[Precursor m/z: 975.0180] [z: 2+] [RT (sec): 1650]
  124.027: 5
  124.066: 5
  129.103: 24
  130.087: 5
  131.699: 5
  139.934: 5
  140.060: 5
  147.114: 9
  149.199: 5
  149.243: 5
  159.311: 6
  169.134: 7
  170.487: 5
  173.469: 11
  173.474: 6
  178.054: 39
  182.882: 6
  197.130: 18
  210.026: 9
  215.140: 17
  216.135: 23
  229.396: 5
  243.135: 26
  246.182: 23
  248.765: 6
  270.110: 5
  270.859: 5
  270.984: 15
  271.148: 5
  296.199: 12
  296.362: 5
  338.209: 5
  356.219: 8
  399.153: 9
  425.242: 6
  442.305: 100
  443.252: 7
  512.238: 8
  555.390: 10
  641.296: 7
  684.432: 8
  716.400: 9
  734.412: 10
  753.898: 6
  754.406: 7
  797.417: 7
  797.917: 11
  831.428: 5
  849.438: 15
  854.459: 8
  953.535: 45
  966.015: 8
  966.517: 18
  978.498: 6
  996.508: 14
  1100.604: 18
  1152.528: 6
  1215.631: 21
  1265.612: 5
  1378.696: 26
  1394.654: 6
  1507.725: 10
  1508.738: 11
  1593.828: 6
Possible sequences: {"ELLSKYDFPGDEIPVVK": "99%"}
Modifications: none; Monoisotopic mass: 1948.0193 Da; Explained intensity: 77%; Measured neutral mass: 1948.021 Da; Order not shown by the fragments: E1-L2, P9-D11, P14-V15
Fragment ions: 129.103 y1-H2O, 130.087 y1-NH3, 147.114 y1, 169.134 int(PV-CO), 197.130 int(PV), 215.140 a2, 216.135 int(SK), 243.135 b2, 246.182 y2, 270.110 int(PGD), 296.199 int(PVV), 338.209 b3-H2O, 356.219 b3, 399.153 int(PGDE), 425.242 b4-H2O, 442.305 y4, 443.252 b4, 512.238 int(PGDEI), 555.390 y5, 684.432 y6, 716.400 b6-H2O, 734.412 b6, 753.898 y13^2+, 754.406 y13^2+ 13C, 797.417 y14^2+, 797.917 y14^2+ 13C, 831.428 b7-H2O, 849.438 b7, 953.535 y9, 966.015 prec-H2O^2+, 966.517 prec-NH3^2+, 978.498 b8-H2O, 996.508 b8, 1100.604 y10, 1215.631 y11, 1265.612 b11, 1378.696 y12, 1394.654 b12, 1507.725 b13, 1508.738 b13 13C, 1593.828 y14

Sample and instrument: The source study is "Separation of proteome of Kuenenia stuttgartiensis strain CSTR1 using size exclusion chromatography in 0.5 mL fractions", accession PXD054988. The sample under study is from Candidatus Kuenenia stuttgartensis. Recorded for this sample: run type: fraction series; strain: CSTR1; material: cell extract; extract: size exclusion fraction F18 (0.5 mL); fraction: F18. Protein digestion was performed with trypsin. Fragmentation was carried out by HCD, with Orbitrap Fusion as the instrument.